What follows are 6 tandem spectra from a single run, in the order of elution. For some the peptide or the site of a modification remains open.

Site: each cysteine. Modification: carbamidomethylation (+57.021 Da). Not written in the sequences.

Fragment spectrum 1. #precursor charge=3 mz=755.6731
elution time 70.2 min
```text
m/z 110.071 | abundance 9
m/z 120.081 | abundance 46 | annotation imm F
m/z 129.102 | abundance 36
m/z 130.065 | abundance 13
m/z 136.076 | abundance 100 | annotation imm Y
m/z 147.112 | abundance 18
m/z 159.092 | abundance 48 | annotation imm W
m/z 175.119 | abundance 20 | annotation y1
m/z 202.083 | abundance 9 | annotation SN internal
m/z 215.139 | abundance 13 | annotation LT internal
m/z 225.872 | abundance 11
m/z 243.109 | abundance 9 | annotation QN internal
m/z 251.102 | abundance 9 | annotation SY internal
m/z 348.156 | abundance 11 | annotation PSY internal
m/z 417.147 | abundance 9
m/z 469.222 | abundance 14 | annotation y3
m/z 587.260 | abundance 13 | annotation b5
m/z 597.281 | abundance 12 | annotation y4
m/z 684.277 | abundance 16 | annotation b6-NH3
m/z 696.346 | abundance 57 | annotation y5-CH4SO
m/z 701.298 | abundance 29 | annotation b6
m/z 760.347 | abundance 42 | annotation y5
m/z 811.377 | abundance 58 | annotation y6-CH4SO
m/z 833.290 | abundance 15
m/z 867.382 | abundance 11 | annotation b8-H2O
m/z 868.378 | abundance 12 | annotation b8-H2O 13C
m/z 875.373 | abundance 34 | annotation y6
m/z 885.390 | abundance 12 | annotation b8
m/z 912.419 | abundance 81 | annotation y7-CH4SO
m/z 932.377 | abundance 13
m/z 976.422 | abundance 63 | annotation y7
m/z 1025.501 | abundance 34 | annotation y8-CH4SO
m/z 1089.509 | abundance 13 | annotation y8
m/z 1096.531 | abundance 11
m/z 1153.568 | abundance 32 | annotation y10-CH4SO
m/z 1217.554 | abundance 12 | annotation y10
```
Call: WSNAQNPSYGALTDYQFM[Oxidation]R [very strong]

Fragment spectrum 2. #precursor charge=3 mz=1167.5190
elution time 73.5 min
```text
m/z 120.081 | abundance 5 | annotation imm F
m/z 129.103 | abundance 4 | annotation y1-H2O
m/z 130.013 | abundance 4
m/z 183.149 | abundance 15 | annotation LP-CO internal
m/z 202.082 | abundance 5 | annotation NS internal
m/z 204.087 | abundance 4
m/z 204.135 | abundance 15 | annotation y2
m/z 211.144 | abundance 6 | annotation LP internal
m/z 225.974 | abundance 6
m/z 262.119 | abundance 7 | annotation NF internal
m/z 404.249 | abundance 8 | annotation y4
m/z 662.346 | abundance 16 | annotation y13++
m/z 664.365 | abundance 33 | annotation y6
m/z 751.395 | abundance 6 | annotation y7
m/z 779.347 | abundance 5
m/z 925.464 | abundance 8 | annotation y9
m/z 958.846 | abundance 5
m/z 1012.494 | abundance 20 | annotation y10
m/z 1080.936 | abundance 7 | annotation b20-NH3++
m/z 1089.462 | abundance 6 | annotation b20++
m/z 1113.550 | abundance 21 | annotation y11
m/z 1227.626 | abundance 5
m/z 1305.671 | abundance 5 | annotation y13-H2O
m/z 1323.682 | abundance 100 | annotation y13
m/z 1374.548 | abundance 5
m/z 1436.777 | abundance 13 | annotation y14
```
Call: GANNNVHASYDDDDNSNFNLPLTSSSSPYSLGK [strong]

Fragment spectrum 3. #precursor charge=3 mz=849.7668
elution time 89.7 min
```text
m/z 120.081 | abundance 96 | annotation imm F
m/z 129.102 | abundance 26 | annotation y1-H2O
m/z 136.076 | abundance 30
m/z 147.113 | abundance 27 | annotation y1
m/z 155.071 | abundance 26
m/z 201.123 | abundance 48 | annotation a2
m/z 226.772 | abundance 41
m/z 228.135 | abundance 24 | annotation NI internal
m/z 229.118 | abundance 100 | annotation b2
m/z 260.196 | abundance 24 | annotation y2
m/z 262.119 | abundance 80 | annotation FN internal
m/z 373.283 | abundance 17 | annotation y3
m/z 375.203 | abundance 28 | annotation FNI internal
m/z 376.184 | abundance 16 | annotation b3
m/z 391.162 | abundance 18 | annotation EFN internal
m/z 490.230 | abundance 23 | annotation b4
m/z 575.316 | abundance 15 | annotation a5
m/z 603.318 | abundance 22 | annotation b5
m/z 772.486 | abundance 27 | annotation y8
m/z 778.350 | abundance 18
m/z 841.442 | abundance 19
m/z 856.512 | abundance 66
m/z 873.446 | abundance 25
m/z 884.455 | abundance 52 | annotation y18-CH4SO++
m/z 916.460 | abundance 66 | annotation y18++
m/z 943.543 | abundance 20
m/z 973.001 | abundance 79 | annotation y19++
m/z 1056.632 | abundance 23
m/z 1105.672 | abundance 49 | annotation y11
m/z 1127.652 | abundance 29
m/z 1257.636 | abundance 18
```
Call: VEFNIISGTSM[Oxidation]SCPHVSGLAALLK [weak]; alternatively VEFNIISGTSM[Oxidation]SCPHVSGLAALIK [weak]
Mass alone cannot separate the I and L versions.

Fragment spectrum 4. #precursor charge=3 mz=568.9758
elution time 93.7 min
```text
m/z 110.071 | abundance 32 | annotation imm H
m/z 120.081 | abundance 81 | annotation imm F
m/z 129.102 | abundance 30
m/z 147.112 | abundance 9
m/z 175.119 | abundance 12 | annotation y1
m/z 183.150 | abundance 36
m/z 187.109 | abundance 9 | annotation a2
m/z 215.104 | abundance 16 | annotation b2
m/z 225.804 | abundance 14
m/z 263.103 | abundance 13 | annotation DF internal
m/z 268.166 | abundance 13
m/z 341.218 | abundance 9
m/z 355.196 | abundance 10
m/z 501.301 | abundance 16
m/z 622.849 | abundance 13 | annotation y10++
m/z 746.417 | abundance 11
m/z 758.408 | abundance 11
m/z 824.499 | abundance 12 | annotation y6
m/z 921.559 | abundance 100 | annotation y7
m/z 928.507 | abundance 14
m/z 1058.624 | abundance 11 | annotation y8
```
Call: VDFVADHPYLFLIR [strong]

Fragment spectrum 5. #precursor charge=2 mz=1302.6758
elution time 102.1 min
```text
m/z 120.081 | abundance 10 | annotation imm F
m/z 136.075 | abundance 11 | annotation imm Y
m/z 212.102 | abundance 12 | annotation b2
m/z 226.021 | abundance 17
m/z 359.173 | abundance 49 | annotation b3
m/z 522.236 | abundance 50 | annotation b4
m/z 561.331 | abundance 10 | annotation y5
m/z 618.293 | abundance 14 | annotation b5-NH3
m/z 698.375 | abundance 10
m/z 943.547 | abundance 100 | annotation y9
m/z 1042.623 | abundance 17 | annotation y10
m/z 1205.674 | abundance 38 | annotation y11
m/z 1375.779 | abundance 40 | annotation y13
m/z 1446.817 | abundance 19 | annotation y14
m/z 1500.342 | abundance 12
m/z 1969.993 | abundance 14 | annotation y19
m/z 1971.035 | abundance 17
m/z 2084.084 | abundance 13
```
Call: NPFYISGESYAGIYVPTLASEVVK [strong]

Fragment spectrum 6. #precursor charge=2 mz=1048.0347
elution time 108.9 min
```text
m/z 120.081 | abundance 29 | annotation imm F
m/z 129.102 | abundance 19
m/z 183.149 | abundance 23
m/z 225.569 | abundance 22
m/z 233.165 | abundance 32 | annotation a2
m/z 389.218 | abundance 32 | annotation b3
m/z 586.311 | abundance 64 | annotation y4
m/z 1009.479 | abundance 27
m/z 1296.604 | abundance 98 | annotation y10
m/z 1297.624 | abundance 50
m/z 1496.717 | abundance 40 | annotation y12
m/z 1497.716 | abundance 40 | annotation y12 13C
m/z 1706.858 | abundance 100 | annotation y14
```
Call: FLQPITVSAEEFFPQWR [strong]

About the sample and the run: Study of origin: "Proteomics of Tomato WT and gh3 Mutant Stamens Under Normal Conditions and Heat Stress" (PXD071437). Sample origin: Solanum lycopersicum. Proteins were proteolysed with trypsin. The data come from Q Exactive.